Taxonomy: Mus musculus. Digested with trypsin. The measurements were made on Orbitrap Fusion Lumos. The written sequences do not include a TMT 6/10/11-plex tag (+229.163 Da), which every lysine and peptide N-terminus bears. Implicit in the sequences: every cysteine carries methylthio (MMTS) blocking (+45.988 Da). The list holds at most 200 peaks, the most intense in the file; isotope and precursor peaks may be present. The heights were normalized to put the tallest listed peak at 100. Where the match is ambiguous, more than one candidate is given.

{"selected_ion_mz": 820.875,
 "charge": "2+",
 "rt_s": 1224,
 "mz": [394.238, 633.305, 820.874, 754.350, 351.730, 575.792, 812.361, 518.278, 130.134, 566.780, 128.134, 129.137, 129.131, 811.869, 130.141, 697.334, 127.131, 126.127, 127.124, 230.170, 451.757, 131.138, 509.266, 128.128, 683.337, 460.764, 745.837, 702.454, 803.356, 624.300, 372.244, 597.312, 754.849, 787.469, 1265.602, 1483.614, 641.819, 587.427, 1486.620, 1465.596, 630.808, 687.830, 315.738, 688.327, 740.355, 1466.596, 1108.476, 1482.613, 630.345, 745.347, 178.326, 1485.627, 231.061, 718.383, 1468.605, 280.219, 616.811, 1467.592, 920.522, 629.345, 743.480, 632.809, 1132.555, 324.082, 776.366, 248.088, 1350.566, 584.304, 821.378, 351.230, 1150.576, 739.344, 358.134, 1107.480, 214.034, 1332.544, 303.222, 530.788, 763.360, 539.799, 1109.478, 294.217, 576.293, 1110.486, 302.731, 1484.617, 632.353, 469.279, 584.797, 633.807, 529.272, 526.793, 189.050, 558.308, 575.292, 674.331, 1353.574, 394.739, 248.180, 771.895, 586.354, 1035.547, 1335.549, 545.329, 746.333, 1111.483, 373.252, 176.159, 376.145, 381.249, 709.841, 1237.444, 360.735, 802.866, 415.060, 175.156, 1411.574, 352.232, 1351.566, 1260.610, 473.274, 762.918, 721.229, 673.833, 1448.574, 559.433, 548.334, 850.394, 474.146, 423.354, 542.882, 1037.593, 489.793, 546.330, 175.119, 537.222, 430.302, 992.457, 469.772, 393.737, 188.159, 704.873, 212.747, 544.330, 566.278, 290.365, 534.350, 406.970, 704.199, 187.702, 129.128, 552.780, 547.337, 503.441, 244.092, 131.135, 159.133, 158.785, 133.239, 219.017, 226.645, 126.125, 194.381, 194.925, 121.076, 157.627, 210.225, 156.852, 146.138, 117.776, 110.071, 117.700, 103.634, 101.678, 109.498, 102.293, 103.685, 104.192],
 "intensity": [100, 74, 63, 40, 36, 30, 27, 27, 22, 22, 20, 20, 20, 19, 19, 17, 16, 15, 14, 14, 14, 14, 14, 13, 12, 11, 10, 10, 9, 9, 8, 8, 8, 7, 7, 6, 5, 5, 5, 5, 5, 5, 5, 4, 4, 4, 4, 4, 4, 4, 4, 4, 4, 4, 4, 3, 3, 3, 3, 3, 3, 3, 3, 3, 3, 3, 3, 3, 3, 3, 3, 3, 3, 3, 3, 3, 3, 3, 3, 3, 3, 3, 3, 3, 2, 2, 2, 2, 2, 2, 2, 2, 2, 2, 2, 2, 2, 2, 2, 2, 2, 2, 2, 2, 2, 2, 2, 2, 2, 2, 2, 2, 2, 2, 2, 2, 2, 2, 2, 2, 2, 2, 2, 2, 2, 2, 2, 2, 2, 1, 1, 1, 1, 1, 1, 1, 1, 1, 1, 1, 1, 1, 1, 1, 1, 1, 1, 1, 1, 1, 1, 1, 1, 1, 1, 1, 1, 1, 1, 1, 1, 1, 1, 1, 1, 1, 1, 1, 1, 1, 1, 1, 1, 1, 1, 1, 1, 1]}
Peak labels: y2 (248.088) | y3 (376.145) | y6 (721.229) | b1 (587.427) | b2 (702.454) | b3 (920.522) | b4 (1035.547) | b4++ (518.278) | b5 (1150.576) | b5++ (575.792) | b6 (1265.602) | b6++ (633.305) | b7++ (697.334) | b8++ (754.350) | y2-NH3 (231.061) | y3-H2O (358.134) | y4-NH3 (474.146) | y6-NH3 (704.199) | b5-H2O (1132.555) | b6-H2O++ (624.300) | b8-H2O++ (745.347) | b8-NH3++ (745.837) | a1 (559.433) | precursor-H2O++ (811.869) | precursor-NH3++ (812.361) | precursor++ (820.874) | int DQ (244.092) | tag ion (230.170) | tag reporter (126.125) | tag reporter (126.127) | tag reporter (127.124) | tag reporter (127.131) | tag reporter (128.128) | tag reporter (128.134) | tag reporter (129.128) | tag reporter (129.131) | tag reporter (129.137) | tag reporter (130.134) | tag reporter (130.141) | tag reporter (131.135) | tag reporter (131.138) | b5++ isotope (576.293) | b6++ isotope (633.807) | b8-NH3++ isotope (746.333) | b8++ isotope (754.849) | precursor++ isotope (821.378)
Proposed sequence: KDW[Dioxidation]DDDQND
Certainty: 0.90
Chemical formula: C62[13C]8H103N15[15N]2O28; Calculated monoisotopic mass: 1639.7368 Da; Explained intensity: 54%; Backbone bonds with an ion: 8 of 8; Precursor neutral mass: 1639.735 Da; Stretches of unproven order: none